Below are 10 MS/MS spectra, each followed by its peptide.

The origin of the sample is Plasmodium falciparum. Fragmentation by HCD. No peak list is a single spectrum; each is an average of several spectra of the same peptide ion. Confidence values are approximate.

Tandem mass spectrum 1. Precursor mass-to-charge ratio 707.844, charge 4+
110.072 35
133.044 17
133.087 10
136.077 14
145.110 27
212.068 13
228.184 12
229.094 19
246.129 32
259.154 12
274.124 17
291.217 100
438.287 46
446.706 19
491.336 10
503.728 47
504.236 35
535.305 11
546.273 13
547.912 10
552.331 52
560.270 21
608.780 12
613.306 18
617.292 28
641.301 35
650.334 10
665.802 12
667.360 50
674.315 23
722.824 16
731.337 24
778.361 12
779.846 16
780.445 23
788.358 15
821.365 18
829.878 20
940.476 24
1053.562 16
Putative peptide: (itraq4)-NMNHHNNLNNNNTVIC(cam)IDNFK(itraq4)
Chance of being right: 99%
Alternatives: none
Elemental formula: C112[13C]6H186N38[15N]2O37S2
Peak assignments:
110.072,Imm-H
133.044,Imm-C(cam)
145.110,whole tag
229.094,int. NN
246.129,int. IC(cam)-CO
259.154,b1
274.124,int. IC(cam)
291.217,y1
438.287,y2
446.706,b6^2+
503.728,b7^2+
504.236,b3
535.305,y3-NH3
552.331,y3
560.270,b8^2+
608.780,b9-NH3^2+
613.306,a4
617.292,b9^2+
641.301,b4
650.334,y4-NH3
665.802,b10-NH3^2+
667.360,y4
674.315,b10^2+
722.824,b11-NH3^2+
731.337,b11^2+
778.361,b5
779.846,b12-NH3^2+
780.445,y5
788.358,b12^2+
829.878,b13-H2O^2+
940.476,y6
1053.562,y7

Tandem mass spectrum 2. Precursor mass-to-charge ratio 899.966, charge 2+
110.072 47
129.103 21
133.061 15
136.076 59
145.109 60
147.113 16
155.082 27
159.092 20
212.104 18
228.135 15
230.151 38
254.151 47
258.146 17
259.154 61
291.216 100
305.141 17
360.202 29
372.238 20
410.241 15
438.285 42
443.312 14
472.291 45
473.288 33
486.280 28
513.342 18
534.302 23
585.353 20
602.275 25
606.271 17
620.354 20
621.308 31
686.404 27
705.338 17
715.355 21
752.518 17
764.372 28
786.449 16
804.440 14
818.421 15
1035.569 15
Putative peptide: (itraq4)-NLNYDYSVTFFK(itraq4)
Chance of being right: 99%
Alternatives: none
Elemental formula: C80[13C]6H123N17[15N]2O23
Peak assignments:
136.076,Imm-Y
145.109,whole tag
259.154,b1
291.216,y1
372.238,b2
438.285,y2
486.280,b3
585.353,y3
686.404,y4
764.372,b5
1035.569,y7

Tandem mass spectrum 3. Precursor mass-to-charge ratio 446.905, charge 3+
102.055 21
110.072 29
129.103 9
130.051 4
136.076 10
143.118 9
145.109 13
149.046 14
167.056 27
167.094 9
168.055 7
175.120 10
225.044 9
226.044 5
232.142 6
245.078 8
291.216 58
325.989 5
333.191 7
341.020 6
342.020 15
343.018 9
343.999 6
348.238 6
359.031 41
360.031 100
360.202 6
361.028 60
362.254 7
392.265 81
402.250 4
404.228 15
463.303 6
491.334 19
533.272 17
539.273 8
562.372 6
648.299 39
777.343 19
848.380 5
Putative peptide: (itraq4)-STAEDEAVTK(itraq4)
Chance of being right: 99%
Alternatives: none
Elemental formula: C50[13C]6H95N13[15N]2O22
Peak assignments:
102.055,Imm-E
145.109,whole tag
232.142,b1
291.216,y1
333.191,b2
392.265,y2
404.228,b3
491.334,y3
533.272,b4
562.372,y4
648.299,b5
777.343,b6
848.380,b7

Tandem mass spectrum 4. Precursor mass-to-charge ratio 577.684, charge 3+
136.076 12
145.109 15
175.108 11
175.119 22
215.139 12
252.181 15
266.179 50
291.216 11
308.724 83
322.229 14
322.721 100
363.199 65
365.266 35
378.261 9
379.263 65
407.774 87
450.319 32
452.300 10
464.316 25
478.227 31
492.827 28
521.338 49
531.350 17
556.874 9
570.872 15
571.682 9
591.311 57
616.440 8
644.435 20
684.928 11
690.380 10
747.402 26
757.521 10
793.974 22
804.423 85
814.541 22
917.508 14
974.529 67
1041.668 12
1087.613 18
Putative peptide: (itraq4)-NK(itraq4)IIGLGGVLDTSR
Chance of being right: 99%
Alternatives: none
Elemental formula: C70[13C]6H135N21[15N]2O22
Peak assignments:
145.109,whole tag
175.119,y1
266.179,b2^2+
322.721,b3^2+
363.199,y3
379.263,b4^2+
407.774,b5^2+
464.316,b6^2+
478.227,y4
492.827,b7^2+
521.338,b8^2+
531.350,b2
570.872,b9^2+
571.682,precursor-H2O^3+
591.311,y5
616.440,a3
644.435,b3
684.928,b11^2+
690.380,y6
747.402,y7
757.521,b4
804.423,y8
814.541,b5
917.508,y9
974.529,y10
1041.668,b8
1087.613,y11

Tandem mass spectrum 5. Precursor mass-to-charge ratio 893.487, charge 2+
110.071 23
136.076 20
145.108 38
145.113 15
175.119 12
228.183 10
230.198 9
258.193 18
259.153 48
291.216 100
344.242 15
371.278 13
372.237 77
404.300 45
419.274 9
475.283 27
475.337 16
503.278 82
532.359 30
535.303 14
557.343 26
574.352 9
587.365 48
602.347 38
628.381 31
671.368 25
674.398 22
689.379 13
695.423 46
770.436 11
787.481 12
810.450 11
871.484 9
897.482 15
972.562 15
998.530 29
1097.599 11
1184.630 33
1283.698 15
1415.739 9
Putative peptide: (itraq4)-NLMVSVTSDYGALK(itraq4)
Chance of being right: 99%
Alternatives: none
Elemental formula: C73[13C]6H132N18[15N]2O24S; Species: Plasmodium falciparum
Peak assignments:
136.076,Imm-Y
145.108,whole tag
259.153,b1
291.216,y1
344.242,a2
372.237,b2
404.300,y2
475.283,a3
475.337,y3
503.278,b3
532.359,y4
574.352,a4
602.347,b4
671.368,b5-H2O
689.379,b5
695.423,y5
770.436,b6-H2O
810.450,y6
871.484,b7-H2O
897.482,y7
998.530,y8
1097.599,y9
1184.630,y10
1283.698,y11

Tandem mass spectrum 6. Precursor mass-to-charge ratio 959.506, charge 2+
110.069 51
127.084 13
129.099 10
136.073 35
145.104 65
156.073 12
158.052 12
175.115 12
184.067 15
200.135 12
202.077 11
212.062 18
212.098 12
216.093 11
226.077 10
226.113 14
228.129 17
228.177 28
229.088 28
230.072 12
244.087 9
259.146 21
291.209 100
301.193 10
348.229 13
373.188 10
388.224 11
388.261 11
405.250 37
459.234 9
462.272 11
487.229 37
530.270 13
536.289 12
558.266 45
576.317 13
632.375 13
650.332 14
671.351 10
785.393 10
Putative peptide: (itraq4)-NNNAINLELQNMNK(itraq4)
Chance of being right: 99%
Alternatives: none
Elemental formula: C74[13C]6H136N24[15N]2O26S
Peak assignments:
145.104,whole tag
259.146,b1
291.209,y1
373.188,b2
388.224,y2-NH3
405.250,y2
459.234,a3
487.229,b3
530.270,a4
536.289,y3
558.266,b4
650.332,y4
671.351,b5
785.393,b6

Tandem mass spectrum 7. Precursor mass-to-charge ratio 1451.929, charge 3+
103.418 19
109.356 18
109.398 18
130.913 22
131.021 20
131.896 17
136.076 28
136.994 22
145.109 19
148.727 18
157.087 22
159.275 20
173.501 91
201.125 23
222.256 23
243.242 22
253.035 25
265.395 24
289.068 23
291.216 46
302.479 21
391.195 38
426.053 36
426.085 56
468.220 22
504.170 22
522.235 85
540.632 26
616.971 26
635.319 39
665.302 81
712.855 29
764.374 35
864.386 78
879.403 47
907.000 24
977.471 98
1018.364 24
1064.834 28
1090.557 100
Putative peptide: (itraq4)-NYENVDNNDNNDNNDNYDNNDNYDDIILNDIMSER
Chance of being right: 90%
Alternatives: none
Elemental formula: C172[13C]3H257N52[15N]O76S
Peak assignments:
136.076,Imm-Y
145.109,whole tag
391.195,y3
522.235,y4
635.319,y5
665.302,b4
764.374,b5
864.386,y7
879.403,b6
977.471,y8
1090.557,y9

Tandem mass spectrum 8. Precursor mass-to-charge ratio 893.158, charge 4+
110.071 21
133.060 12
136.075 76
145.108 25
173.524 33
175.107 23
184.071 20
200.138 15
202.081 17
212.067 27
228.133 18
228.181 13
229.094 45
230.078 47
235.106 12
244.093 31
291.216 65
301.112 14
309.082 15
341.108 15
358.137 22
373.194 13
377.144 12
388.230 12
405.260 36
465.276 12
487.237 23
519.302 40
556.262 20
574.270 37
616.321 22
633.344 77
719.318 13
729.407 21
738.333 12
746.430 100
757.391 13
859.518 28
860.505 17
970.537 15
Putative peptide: (itraq4)-NNNSYNNNNNNNEENDFLANDQIINNNK(itraq4)
Chance of being right: 90%
Alternatives: none
Elemental formula: C139[13C]6H221N47[15N]2O57
Peak assignments:
136.075,Imm-Y
145.108,whole tag
184.071,int. NS-H2O
200.138,int. IN-CO
202.081,int. NS
228.133,int. IN
229.094,int. NN
230.078,int. ND
244.093,int. NE
291.216,y1
301.112,int. AND
358.137,int. NNE
373.194,b2
377.144,int. NDF
388.230,y2-NH3
405.260,y2
487.237,b3
519.302,y3
556.262,b4-H2O
574.270,b4
616.321,y4-NH3
633.344,y4
719.318,b5-H2O
729.407,y5-NH3
746.430,y5
859.518,y6
970.537,y7-NH3

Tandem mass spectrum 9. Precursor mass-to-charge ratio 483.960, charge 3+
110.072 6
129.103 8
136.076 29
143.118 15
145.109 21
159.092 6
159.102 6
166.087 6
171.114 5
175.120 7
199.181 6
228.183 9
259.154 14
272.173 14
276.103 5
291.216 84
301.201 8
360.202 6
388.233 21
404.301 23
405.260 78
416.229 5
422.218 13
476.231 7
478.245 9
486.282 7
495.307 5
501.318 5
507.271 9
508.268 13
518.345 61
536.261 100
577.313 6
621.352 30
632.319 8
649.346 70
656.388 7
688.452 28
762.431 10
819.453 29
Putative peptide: (itraq4)-NYNLLGILNK(itraq4)
Chance of being right: 99%
Alternatives: none
Elemental formula: C61[13C]6H112N16[15N]2O17
Peak assignments:
136.076,Imm-Y
143.118,int. LG-CO
145.109,whole tag
171.114,int. LG
259.154,b1
291.216,y1
388.233,y2-NH3
405.260,y2
422.218,b2
501.318,y3-NH3
508.268,a3
518.345,y3
536.261,b3
621.352,a4
632.319,b4-NH3
649.346,b4
688.452,y5
762.431,b5
819.453,b6

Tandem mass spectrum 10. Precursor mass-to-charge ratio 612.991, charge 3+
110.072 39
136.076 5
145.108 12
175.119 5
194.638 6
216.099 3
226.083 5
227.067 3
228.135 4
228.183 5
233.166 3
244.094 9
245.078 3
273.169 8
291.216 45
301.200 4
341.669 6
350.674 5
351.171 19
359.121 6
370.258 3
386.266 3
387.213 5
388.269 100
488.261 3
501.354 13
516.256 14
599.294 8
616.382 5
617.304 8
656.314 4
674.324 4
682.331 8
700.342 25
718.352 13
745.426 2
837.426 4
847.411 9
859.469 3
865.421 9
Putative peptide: (itraq4)-QNETTFLNEDLPK(itraq4)
Chance of being right: 99%
Alternatives: none
Elemental formula: C75[13C]6H129N19[15N]2O27; Species: Plasmodium falciparum
Peak assignments:
145.108,whole tag
194.638,y2^2+
216.099,int. NE-CO
226.083,int. NE-H2O
227.067,int. ED-H2O
228.135,int. LN
244.094,int. NE
245.078,int. ED
273.169,b1
291.216,y1
359.121,int. NED
370.258,y2-H2O
387.213,b2
388.269,y2
488.261,a3
501.354,y3
516.256,b3
599.294,b4-H2O
616.382,y4
617.304,b4
700.342,b5-H2O
718.352,b5
745.426,y5
837.426,a6
847.411,b6-H2O
859.469,y6
865.421,b6